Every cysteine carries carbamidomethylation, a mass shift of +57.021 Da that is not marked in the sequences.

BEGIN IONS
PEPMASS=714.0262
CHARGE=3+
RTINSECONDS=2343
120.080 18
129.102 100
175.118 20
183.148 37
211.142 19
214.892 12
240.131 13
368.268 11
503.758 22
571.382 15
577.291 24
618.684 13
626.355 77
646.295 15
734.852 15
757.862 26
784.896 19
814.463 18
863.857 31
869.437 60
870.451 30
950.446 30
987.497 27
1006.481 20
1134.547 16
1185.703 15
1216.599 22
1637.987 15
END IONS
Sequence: KLDSEVSIDFHGADPSLGPR
Confidence: 90%
Formula: C93H146N26O32
Theoretical neutral mass: 2139.0596 Da
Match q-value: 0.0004
Source protein: Methyltransferase domain-containing protein (metl-13, Q17539)
Location: 253-272
Identified fragments:
* 175.12 = y1
* 626.36 = y6
* 869.44 = y9
* 503.76 = y10++
* 577.29 = y11++
* 734.85 = y14++
* 1006.48 = y19++
* 987.50 = b9
* 1134.55 = b10
* 757.86 = b14++
* 120.08 = immonium F

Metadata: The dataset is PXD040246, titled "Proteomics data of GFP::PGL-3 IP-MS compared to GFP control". The sample comes from Caenorhabditis elegans. Sample details: material: embryos; treatment: heat stress (26 °C); extract: GFP-Trap immunoprecipitation. Proteolysis was carried out with trypsin. Spectra from Orbitrap Exploris 480, fragmentation method HCD.